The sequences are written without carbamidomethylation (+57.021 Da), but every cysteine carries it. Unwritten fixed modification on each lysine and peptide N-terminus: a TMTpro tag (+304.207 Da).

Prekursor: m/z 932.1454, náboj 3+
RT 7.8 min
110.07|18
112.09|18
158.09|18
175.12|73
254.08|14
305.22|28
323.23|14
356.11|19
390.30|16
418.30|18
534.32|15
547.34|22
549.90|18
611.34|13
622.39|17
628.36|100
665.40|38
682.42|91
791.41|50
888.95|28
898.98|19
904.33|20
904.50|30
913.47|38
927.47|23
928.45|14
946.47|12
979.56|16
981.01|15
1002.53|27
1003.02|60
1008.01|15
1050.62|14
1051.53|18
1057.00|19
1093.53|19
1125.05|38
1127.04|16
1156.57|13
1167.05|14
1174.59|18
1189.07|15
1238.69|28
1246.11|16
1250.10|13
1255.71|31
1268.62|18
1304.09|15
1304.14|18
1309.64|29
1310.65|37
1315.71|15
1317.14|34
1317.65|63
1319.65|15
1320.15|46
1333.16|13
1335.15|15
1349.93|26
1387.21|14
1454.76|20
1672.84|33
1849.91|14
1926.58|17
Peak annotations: 175.12 y1 +R; 682.42 y6; 534.32 y10^2; 1255.71 y12 +ST; 628.36 y12^2; 888.95 y17^2; 1002.53 y19^2 +IN; 1189.07 y22^2 +EED; 418.30 b1 +L; 547.34 b2 +E; 791.41 b4 +ED; 904.50 b5 +I; 1057.00 b17^2; 1310.65 b22^2; 158.09 y1-NH3; 665.40 y6-NH3; 979.56 y9-NH3; 1050.62 y10-NH3; 1238.69 y12-NH3; 1454.76 y14-NH3; 1672.84 y16-NH3; 1051.53 y20-NH3^2; 1174.59 b8-H2O; 390.30 a1; 112.09 Imm-R-NH3; 305.22 cleaved tag
Likeliest peptide: LEEDINSSMTN(deam)STAASRPPVTLR, 90%
Modified residues: deamidation on N11 | Molecular formula: C110[13C]7H197N31[15N]2O43S | Monoisotopic mass: 2793.4139 Da | Mass error: +0.2 ppm | Intensity explained: 50% | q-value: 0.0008 | Protein: Poly(rC)-binding protein 1 (PCBP1, Q15365) | Residues: 79-101 | Precursor neutral mass: 2793.414 Da | Order not shown by the fragments: E3-D4, S7-N11, S12-T13, A14-R17, P18-L22

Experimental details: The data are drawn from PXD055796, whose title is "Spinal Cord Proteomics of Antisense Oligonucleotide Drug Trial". Organism of origin: Homo sapiens. Experimental condition: run type: fraction series; material: spinal cord tissue; extract: high-pH reversed-phase peptide fraction; fraction: 58. The proteins had been digested by trypsin. Precursors were fragmented using HCD; instrument: Orbitrap Astral.